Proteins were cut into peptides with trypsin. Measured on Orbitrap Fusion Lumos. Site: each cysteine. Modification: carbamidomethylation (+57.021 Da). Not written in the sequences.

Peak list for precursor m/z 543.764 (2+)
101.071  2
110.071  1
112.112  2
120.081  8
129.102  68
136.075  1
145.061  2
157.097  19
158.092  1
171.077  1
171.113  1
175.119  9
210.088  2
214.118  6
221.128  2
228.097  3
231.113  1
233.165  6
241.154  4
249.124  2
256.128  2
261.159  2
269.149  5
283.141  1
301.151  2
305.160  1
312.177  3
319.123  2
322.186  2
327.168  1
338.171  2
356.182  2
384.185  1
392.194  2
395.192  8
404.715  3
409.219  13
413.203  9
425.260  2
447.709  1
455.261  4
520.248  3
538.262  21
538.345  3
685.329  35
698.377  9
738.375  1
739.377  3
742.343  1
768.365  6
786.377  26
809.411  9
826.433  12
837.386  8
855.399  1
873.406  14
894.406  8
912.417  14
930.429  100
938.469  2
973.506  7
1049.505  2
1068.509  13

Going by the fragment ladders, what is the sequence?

Precursor record: m/z 543.764 | charge 2+ | neutral mass 1085.513 Da.

In the y series, reading runs from the C-terminus and begins at water plus a proton (19.018):
y1 175.119: +156.101 = R
y2 322.186: +147.067 = F
y3 409.219: +87.033 = S
y4 538.262: +129.043 = E
y5 685.329: +147.067 = F
y6 786.377: +101.048 = T
y7 873.406: +87.029 = S
y8 930.429: +57.023 = G
From the final y ion to the full peptide (MH+): 156.09 = tentatively R, or G + V, order unknown

With a proton (1.007) as the starting point, the b ladder from the N-terminus reads:
b? 157.097: +156.090 = tentatively R, or G + V, order unknown
b? 214.118: +57.021 = G
b? 301.151: +87.033 = S
b? 912.417: +611.266 = a gap of unknown composition
The gap from the last b ion to the whole peptide (MH+, less water) is 156.09, which corresponds to R

Together the steps give <gap 156.090>GSTFESFR, with each open stretch written as its mass.

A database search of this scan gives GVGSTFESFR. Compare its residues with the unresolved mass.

The gap of 156.090 is GV, calculated 156.090.
The whole peptide comes to 1085.514 Da, against 1085.513 measured.

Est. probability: 0.99
Assigned peaks: 120.081 Imm-F | 129.102 a2 | 145.061 internal GS | 157.097 b2 | 158.092 y1-NH3 | 175.119 y1 | 214.118 b3 | 221.128 internal TF-CO | 231.113 internal TF-H2O | 249.124 internal TF | 283.141 b4-H2O | 301.151 b4 | 305.160 y2-NH3 | 322.186 y2 | 384.185 b5-H2O | 392.194 y3-NH3 | 409.219 y3 | 520.248 y4-H2O | 538.262 y4 | 685.329 y5 | 768.365 y6-H2O | 786.377 y6 | 855.399 y7-H2O | 873.406 y7 | 894.406 b9-H2O | 912.417 b9 | 930.429 y8